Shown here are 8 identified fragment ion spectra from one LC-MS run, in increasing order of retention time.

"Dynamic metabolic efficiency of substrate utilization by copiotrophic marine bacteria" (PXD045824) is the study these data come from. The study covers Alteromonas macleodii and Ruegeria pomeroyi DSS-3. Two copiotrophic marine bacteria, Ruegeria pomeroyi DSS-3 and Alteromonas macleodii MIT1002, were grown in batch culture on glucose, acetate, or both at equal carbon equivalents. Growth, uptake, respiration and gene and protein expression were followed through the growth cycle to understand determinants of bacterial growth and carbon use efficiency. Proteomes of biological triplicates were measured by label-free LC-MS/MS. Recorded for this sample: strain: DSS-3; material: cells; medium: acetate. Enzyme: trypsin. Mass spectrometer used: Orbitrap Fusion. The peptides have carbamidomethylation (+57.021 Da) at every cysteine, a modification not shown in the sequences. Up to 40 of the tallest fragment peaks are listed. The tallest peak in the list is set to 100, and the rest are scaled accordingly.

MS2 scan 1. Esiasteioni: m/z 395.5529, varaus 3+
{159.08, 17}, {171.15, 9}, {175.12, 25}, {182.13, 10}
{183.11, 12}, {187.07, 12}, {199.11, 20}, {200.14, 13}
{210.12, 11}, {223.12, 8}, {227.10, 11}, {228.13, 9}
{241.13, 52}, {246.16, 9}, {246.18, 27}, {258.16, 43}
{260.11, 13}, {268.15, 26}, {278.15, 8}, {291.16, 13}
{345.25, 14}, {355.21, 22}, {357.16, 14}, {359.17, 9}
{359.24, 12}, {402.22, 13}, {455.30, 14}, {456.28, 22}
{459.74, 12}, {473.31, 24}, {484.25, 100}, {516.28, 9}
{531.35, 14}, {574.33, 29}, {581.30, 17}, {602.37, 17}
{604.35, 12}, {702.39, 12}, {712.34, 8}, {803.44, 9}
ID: TRPEPMQVVK
Estimated confidence: 99%
Molecular formula: C51H89N15O15S; Calculated monoisotopic mass: 1183.6383 Da
Peak labels:
246.18 y_2
345.25 y_3
604.35 y_5
258.16 b_2
355.21 b_3
484.25 b_4
581.30 b_5
291.16 b_5(2+)
712.34 b_6
455.30 y_4-H2O
456.28 y_4-NH3
241.13 b_2-NH3
199.11 internal-PE-CO
200.14 internal-QV-CO
227.10 internal-PE
228.13 internal-QV
260.11 internal-MQ
357.16 internal-PMQ
359.17 internal-MQV

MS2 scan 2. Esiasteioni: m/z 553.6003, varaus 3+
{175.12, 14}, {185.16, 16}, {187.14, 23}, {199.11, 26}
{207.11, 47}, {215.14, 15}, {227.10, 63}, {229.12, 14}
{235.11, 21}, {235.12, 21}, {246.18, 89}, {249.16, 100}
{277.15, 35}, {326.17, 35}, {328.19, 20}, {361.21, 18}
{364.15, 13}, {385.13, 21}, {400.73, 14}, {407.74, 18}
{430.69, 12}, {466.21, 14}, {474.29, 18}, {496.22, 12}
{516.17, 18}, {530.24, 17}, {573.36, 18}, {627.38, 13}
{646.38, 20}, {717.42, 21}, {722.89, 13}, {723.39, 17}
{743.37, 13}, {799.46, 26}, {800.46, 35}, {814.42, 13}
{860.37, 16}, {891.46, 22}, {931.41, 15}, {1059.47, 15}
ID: SCHMIESPAGETIVK
Estimated confidence: 90%
Molecular formula: C69H115N19O24S2; Calculated monoisotopic mass: 1657.7804 Da
Peak labels:
246.18 y_2
646.38 y_6
717.42 y_7
407.74 y_8(2+)
385.13 b_3
516.17 b_4

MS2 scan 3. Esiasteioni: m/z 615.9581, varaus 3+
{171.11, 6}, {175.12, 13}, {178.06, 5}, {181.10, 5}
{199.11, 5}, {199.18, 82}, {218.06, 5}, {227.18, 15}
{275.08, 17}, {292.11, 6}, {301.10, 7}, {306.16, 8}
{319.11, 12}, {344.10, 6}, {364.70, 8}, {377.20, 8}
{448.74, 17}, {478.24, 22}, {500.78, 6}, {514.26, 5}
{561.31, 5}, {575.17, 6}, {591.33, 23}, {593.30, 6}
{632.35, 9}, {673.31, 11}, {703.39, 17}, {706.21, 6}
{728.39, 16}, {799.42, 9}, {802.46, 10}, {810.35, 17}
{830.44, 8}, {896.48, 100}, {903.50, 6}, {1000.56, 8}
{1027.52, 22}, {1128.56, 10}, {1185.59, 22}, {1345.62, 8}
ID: IIGGCCGTMPAHLTAMR
Estimated confidence: 99%
Molecular formula: C75H128N24O22S4; Calculated monoisotopic mass: 1844.8518 Da
Peak labels:
175.12 y_1
306.16 y_2
377.20 y_3
478.24 y_4
591.33 y_5
728.39 y_6
364.70 y_6(2+)
799.42 y_7
896.48 y_8
448.74 y_8(2+)
1027.52 y_9
514.26 y_9(2+)
1128.56 y_10
1185.59 y_11
593.30 y_11(2+)
1345.62 y_12
673.31 y_12(2+)
810.35 y_15(2+)
227.18 b_2
199.18 a_2
171.11 internal-IG
218.06 internal-GC
275.08 internal-GGC
301.10 internal-CGT-H2O
319.11 internal-CGT

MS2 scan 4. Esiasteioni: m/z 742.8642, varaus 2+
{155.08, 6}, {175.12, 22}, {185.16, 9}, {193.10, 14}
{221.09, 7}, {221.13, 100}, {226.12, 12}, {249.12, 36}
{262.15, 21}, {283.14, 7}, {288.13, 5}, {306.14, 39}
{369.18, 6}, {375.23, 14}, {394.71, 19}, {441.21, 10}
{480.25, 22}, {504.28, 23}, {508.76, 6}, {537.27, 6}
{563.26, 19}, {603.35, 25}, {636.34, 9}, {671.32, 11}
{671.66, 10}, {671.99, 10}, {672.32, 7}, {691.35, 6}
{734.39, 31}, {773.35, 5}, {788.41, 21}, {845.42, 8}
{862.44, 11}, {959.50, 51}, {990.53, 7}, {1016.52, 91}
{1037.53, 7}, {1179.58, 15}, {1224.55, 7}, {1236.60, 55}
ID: TFGYGPQMVEISR
Estimated confidence: 99%
Molecular formula: C66H101N17O20S; Calculated monoisotopic mass: 1483.7129 Da
Peak labels:
175.12 y_1
262.15 y_2
375.23 y_3
504.28 y_4
603.35 y_5
734.39 y_6
862.44 y_7
959.50 y_8
480.25 y_8(2+)
1016.52 y_9
508.76 y_9(2+)
1179.58 y_10
1236.60 y_11
249.12 b_2
306.14 b_3
845.42 y_7-NH3
288.13 b_3-H2O
221.13 a_2
155.08 internal-GP
193.10 internal-GY-CO
221.09 internal-GY
226.12 internal-PQ
283.14 internal-GPQ

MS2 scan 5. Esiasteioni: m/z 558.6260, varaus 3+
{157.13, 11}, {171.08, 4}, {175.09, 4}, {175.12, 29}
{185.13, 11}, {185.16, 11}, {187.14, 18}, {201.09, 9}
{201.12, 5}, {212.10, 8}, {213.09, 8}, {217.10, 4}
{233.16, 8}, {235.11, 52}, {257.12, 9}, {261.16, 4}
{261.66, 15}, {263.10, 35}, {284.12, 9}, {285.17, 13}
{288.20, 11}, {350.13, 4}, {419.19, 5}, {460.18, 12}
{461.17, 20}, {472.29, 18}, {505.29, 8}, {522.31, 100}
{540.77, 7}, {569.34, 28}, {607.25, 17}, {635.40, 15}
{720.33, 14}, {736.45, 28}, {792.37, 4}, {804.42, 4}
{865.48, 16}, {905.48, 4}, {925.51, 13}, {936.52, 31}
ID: QSFDFLAETLPHLR
Estimated confidence: 99%
Molecular formula: C77H116N20O22; Calculated monoisotopic mass: 1672.8573 Da
Peak labels:
175.12 y_1
288.20 y_2
522.31 y_4
261.66 y_4(2+)
635.40 y_5
736.45 y_6
865.48 y_7
936.52 y_8
505.29 y_4-NH3
460.18 b_4-H2O
461.17 b_4-NH3
607.25 b_5-H2O
720.33 b_6-H2O
157.13 internal-LA-CO
185.13 internal-LA
201.09 internal-AE
217.10 internal-SF-H2O
233.16 internal-FL-CO
235.11 internal-SF
261.16 internal-FL
263.10 internal-FD
350.13 internal-SFD

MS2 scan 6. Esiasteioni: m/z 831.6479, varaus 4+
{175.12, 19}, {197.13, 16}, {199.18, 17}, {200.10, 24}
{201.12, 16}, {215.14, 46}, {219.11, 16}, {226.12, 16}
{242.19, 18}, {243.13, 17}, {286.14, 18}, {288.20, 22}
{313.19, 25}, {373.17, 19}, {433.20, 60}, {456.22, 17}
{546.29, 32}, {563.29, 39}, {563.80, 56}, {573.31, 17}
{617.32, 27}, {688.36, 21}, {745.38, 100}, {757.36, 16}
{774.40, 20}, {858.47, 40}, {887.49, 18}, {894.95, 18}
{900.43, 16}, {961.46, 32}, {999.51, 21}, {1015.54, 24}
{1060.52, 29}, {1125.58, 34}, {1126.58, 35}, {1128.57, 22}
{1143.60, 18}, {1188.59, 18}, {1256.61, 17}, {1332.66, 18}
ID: EIAEEKEAVEQYGSSDSGASLGDILGAALKGDN
Estimated confidence: 90%
Molecular formula: C139H223N37O57; Calculated monoisotopic mass: 3322.5689 Da
Peak labels:
433.20 y_4
546.29 y_5
617.32 y_6
688.36 y_7
745.38 y_8
858.47 y_9
1143.60 y_12
243.13 b_2
900.43 b_8
1256.61 b_11
1125.58 y_12-H2O
1126.58 y_12-NH3
563.29 y_12-H2O(2+)
563.80 y_12-NH3(2+)
215.14 a_2
200.10 internal-GAA
201.12 internal-SL
242.19 internal-LK
286.14 internal-LGD
313.19 internal-LGAA
373.17 internal-SLGD

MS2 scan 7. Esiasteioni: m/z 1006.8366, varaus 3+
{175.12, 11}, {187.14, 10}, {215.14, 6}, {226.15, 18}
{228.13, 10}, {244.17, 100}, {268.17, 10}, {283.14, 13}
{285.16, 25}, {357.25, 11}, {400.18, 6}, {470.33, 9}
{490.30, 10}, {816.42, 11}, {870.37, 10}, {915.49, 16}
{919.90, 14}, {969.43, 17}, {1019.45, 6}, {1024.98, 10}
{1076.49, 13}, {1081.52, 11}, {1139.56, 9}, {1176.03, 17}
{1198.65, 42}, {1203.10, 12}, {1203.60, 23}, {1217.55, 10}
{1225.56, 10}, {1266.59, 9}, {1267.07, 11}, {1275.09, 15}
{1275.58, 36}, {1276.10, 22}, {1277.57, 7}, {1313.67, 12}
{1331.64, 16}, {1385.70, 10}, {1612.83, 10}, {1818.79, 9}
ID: INGLDTPWGHADAEAVRDMDADVVLLPK
Estimated confidence: 90%
Molecular formula: C132H208N36O43S; Calculated monoisotopic mass: 3017.4917 Da
Peak labels:
244.17 y_2
357.25 y_3
470.33 y_4
1203.10 y_22(2+)
228.13 b_2
285.16 b_3
1277.57 b_12
1176.03 b_22(2+)
1225.56 b_23(2+)
1275.09 b_24(2+)
1331.64 b_25(2+)
226.15 y_2-H2O
1266.59 b_24-NH3(2+)
400.18 internal-NGLD
1203.60 y_22(2+)+i
1275.58 b_24(2+)+i

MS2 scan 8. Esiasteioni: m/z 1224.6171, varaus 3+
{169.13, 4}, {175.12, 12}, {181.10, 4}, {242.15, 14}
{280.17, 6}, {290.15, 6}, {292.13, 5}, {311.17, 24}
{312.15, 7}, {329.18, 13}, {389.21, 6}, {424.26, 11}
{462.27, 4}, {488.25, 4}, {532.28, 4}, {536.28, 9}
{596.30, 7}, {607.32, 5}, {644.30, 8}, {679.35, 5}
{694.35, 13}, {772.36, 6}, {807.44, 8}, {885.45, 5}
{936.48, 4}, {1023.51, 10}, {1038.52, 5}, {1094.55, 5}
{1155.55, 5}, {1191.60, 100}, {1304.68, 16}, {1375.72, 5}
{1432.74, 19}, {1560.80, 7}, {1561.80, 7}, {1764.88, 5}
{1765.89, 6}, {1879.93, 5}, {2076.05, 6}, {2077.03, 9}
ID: IQSIPTVYAFYQGQPVDGFQGALPASEISAFVDR
Estimated confidence: 99%
Molecular formula: C169H251N41O51; Calculated monoisotopic mass: 3670.8308 Da
Peak labels:
175.12 y_1
290.15 y_2
389.21 y_3
536.28 y_4
607.32 y_5
694.35 y_6
807.44 y_7
936.48 y_8
1023.51 y_9
1094.55 y_10
1191.60 y_11
596.30 y_11(2+)
1304.68 y_12
1375.72 y_13
1432.74 y_14
1560.80 y_15
1764.88 y_17
1879.93 y_18
2076.05 y_20
1038.52 y_20(2+)
242.15 b_2
329.18 b_3
311.17 b_3-H2O
424.26 b_4-H2O
292.13 internal-YQ
532.28 internal-PTVYA
644.30 internal-PVDGFQ
679.35 internal-PTVYAF
1561.80 y_15+i
1765.89 y_17+i